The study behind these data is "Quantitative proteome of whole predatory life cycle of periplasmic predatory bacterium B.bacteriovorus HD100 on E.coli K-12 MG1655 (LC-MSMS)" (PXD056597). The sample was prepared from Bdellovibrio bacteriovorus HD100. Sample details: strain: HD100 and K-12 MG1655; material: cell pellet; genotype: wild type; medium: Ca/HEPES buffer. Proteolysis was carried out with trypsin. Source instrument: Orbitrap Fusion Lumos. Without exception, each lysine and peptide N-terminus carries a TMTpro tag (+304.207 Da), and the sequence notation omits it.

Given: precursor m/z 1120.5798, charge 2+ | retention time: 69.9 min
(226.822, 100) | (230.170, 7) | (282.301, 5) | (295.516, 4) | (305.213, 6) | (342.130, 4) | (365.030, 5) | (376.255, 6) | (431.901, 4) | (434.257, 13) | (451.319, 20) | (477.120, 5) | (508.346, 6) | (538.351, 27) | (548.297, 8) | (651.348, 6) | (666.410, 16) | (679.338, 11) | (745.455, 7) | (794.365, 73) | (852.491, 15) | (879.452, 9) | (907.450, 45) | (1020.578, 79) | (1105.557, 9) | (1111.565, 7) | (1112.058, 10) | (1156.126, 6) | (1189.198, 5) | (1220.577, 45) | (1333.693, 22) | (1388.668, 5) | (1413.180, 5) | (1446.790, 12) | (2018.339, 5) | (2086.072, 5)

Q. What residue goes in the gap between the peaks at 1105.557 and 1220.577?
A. The distance between the peaks is 115.020, which fits the residue mass of aspartate (D), 115.027.

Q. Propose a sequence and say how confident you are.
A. ENMDLPTDPAWQSK
Reliability: confident

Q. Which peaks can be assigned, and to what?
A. intact tag 305.213 | b1 434.257 | y1 451.319 | y2 538.351 | b2 548.297 | a3 651.348 | y3 666.410 | b3 679.338 | b4 794.365 | y4 852.491 | a5 879.452 | b5 907.450 | y6 1020.578 | b7 1105.557 | prec-H2O++ 1111.565 | prec-NH3++ 1112.058 | b8 1220.577 | y9 1333.693 | b10 1388.668 | y10 1446.790

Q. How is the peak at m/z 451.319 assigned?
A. That peak, m/z 451.319, is y1: the last residue (K), charge 1+.

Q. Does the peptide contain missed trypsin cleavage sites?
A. Missed cleavages: none.

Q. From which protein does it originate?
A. Glutamate--tRNA ligase (gltX, Q6MKR6), residues 353 to 366.

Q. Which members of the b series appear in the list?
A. b1, b2, b3, b4, b5, b7, b8 and b10.